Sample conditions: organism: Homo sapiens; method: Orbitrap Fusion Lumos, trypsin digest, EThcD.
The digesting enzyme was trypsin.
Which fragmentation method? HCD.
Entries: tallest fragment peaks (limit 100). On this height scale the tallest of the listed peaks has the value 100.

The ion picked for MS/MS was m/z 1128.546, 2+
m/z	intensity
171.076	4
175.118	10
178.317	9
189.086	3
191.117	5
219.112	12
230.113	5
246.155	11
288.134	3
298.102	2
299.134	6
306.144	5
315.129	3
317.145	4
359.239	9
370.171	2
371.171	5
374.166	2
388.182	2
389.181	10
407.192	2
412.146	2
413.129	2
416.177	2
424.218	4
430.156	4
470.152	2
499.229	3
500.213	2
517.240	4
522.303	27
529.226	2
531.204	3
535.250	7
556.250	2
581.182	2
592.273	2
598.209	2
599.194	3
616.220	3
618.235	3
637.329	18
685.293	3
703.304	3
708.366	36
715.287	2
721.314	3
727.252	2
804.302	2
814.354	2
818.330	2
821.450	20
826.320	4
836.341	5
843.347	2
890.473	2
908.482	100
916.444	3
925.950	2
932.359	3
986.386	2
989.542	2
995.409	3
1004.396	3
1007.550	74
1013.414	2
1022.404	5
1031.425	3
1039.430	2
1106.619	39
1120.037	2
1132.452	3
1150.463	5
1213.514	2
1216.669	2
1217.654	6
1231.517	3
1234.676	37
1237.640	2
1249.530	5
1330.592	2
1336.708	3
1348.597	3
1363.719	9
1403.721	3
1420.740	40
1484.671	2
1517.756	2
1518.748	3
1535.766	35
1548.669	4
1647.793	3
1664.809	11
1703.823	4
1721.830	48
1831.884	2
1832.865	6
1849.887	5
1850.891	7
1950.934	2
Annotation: {"y8+": 908.482, "y9+": 1007.550, "y16+": 1721.830, "y13+": 1420.740, "y10+": 1106.619, "y11+": 1234.676, "y6+": 708.366, "y14+": 1535.766, "y4+": 522.303, "y7+": 821.450, "y5+": 637.329, "b2+": 219.112, "y2+": 246.155, "y15+": 1664.809, "y1+": 175.118, "b4-H2O+": 389.181, "y12+": 1363.719, "y3+": 359.239, "y17+ 13C": 1850.891, "b5+": 535.250, "y17-NH3+": 1832.865, "y11-NH3+": 1217.654, "STQ-H2O internal": 299.134, "b8+": 836.341, "b3+": 306.144, "a2+": 191.117, "b11+": 1150.463, "y17+": 1849.887, "b10+": 1022.404, "TQ internal": 230.113, "b12+": 1249.530, "STQ internal": 317.145, "y16-H2O+": 1703.823, "b5-H2O+": 517.240, "ST-H2O internal": 171.076, "QGED internal": 430.156, "b3-H2O+": 288.134, "y14-NH3+": 1518.748, "b13+": 1348.597, "ST internal": 189.086, "b12-H2O+": 1231.517, "y13-NH3+": 1403.721, "b7-H2O+": 703.304, "y17-H2O++": 916.444, "b10-H2O+": 1004.396, "b11-H2O+": 1132.452, "y15-NH3+": 1647.793, "b7+": 721.314, "QGE internal": 315.129, "precursor-NH3++": 1120.037, "b8-H2O+": 818.330, "y11-H2O+": 1216.669, "y14-H2O+": 1517.756, "y8-H2O+": 890.473, "y17-H2O+": 1831.884, "b13-H2O+": 1330.592, "ASTQ internal": 388.182, "b6+": 592.273, "TQGE internal": 416.177, "b4+": 407.192, "y18+": 1950.934, "STQG internal": 374.166, "y9-H2O+": 989.542}
Proposed peptides: {"FASTQGEDGEQVVSLADYLAR": "99%"}
Mods: none | Formula: C97H150N26O36 | Calculated mass: 2255.0706 Da | Measured neutral mass: 2255.077 Da | Order not fixed by the main ion series: F1-A2